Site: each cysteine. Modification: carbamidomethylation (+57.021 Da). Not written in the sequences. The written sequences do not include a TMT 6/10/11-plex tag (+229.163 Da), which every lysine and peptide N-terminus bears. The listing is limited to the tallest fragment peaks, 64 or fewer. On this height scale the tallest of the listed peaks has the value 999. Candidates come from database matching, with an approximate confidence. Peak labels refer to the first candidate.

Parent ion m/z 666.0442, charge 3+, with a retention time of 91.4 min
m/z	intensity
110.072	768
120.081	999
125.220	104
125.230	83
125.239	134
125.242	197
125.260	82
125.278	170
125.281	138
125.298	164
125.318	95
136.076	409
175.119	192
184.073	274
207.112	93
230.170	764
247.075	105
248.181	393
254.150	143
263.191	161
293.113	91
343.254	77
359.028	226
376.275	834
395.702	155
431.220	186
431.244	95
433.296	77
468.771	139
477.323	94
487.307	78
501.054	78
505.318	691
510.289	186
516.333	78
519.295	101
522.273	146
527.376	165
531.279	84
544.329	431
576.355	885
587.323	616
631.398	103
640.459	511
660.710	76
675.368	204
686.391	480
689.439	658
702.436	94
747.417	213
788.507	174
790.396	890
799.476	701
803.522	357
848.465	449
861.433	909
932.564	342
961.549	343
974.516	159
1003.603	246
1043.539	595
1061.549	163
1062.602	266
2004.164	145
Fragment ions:
y1 +K: 376.28
y2 +E: 505.32
y3 +A: 576.36
y4 +L: 689.44
y5 +V: 788.51
b2 +SN: 431.24
b3 +L: 544.33
b4 +M: 675.37
b5 +D: 790.40
b6 +A: 861.43
b7 +I: 974.52
b8 +S: 1061.55
y2-H2O: 487.31
b8-H2O: 1043.54
a3: 516.33
internal-MD: 247.08
imm. F: 120.08
whole tag: 230.17
Proposed sequence: SNLMDAISFVLAEK
ID confidence: very strong
PTMs: only the fixed ones
Elemental formula: C84[13C]8H152N18[15N]2O26S
Calculated monoisotopic mass: 1995.1116 Da
Intensity explained: 46%
Cleavages seen: 12 of 13
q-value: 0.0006
From protein: Structural maintenance of chromosomes protein (SMC1A, A0A8C5C6D2)
Observed mass: 1995.111 Da

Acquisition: Species sampled: Gadus morhua. Sample conditions: material: liver. Digest: trypsin. Mass spectrometer: Q Exactive. Fragmentation method: HCD.